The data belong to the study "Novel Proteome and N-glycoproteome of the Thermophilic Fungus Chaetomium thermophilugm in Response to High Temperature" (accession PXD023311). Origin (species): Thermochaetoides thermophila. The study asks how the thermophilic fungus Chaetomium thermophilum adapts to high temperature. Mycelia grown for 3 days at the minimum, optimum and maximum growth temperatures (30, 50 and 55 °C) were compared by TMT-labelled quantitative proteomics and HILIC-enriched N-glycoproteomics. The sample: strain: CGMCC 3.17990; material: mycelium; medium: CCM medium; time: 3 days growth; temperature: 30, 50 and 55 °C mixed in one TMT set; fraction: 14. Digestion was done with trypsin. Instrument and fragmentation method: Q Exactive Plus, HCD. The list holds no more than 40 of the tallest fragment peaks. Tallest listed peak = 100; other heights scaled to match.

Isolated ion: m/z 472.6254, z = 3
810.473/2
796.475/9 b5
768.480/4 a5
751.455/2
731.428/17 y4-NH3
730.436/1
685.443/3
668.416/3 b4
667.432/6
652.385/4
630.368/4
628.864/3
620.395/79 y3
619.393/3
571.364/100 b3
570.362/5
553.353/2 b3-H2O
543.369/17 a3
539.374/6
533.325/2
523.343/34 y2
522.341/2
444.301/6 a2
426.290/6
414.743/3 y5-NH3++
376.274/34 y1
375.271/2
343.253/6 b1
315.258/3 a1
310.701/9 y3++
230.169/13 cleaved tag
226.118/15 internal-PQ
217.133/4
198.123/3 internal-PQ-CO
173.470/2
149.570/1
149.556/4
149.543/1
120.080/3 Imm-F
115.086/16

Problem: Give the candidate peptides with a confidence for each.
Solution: (+229.16)-LEVPQPFK(+229.16) (0.99)

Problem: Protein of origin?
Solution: 2-oxoglutarate dehydrogenase, mitochondrial (CTHT_0001270, G0RZ09, Chaetomium thermophilum), residues 252 to 259.

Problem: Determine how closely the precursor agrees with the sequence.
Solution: The calculated m/z equals 472.6269; accordingly, the error equals -3.3 ppm.

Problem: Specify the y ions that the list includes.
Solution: y1, y2 and y3.